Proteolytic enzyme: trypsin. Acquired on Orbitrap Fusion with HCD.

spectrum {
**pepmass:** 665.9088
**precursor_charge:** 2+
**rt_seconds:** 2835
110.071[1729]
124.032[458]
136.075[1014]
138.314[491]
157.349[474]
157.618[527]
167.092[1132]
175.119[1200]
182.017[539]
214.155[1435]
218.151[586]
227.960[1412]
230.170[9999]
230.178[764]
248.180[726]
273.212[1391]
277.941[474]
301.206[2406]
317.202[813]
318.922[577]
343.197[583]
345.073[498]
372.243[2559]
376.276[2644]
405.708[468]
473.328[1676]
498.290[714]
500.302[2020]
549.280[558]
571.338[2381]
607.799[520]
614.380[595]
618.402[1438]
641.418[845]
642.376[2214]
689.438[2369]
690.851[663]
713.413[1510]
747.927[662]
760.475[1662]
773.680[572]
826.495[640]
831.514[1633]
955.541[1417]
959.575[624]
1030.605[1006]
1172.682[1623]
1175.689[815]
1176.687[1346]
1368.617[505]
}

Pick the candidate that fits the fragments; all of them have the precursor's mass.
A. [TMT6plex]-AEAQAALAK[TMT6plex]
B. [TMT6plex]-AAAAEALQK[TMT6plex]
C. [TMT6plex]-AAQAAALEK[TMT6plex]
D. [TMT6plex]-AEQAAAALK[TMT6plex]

Choice C, [TMT6plex]-AAQAAALEK[TMT6plex]. Ion matches (b and y): 4 for A, 6 for B, 15 for C and 4 for D.

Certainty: 99%
Labelled peaks: 230.170 -> tag ion | 376.276 -> y1 | 372.243 -> b2 | 301.206 -> b1 | 571.338 -> b4 | 689.438 -> y4 | 642.376 -> b5 | 500.302 -> b3 | 760.475 -> y5 | 831.514 -> y6 | 713.413 -> b6 | 618.402 -> y3 | 955.541 -> b8 | 273.212 -> a1 | 1030.605 -> y8 | 826.495 -> b7 | 959.575 -> y7 | 614.380 -> a5